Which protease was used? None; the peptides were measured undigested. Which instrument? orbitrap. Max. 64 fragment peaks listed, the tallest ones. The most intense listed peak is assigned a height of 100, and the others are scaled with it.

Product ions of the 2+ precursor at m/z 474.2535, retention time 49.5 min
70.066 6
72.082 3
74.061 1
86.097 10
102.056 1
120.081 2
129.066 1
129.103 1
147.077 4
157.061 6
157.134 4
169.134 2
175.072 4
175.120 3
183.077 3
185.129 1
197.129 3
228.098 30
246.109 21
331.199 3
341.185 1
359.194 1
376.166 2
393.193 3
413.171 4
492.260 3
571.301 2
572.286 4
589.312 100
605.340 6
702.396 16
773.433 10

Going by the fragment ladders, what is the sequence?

The 2+ precursor ion, m/z 474.2535, has neutral mass 946.492 Da.

y series | from C-terminus | start H2O + H+ (19.018):
y1 175.120: +156.102 = R
y3 393.193: +218.073 = a gap (could be A + M(+15.99), or M + S, in either order)
y4 492.260: +99.067 = V
y5 589.312: +97.052 = P
y6 702.396: +113.084 = L/I
y7 773.433: +71.037 = A
Subtract the last y ion from the whole peptide (MH+): 174.07 = perhaps S + S

Here is the b series, read from the N-terminus and starting from a proton (1.007):
b2 175.072: +174.065 = a gap (could be A + C, or S + S, in either order)
b3 246.109: +71.037 = A
b4 359.194: +113.085 = L/I

What the steps support is (174.065 Da)ALPV(218.073 Da)R; they leave the rest open. Leu and Ile weigh the same, so both are written L.

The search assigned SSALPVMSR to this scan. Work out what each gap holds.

Gap 174.065 -> SS (174.064)
Gap 218.073 -> MS (218.073)
Peptide mass: 946.491 Da (calculated).

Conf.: very strong
Marked peaks: 70.066: imm. P | 72.082: imm. V | 86.097: imm. L/I | 147.077: a2 | 157.061: b2-18 | 157.134: AL-28 internal | 169.134: PV-28 internal | 175.072: b2 | 175.120: y1 | 185.129: AL internal | 197.129: PV internal | 228.098: b3-18 | 246.109: b3 | 331.199: a4 | 341.185: b4-18 | 359.194: b4 | 376.166: y3-17 | 393.193: y3 | 492.260: y4 | 571.301: y5-18 | 572.286: y5-17 | 589.312: y5 | 702.396: y6 | 773.433: y7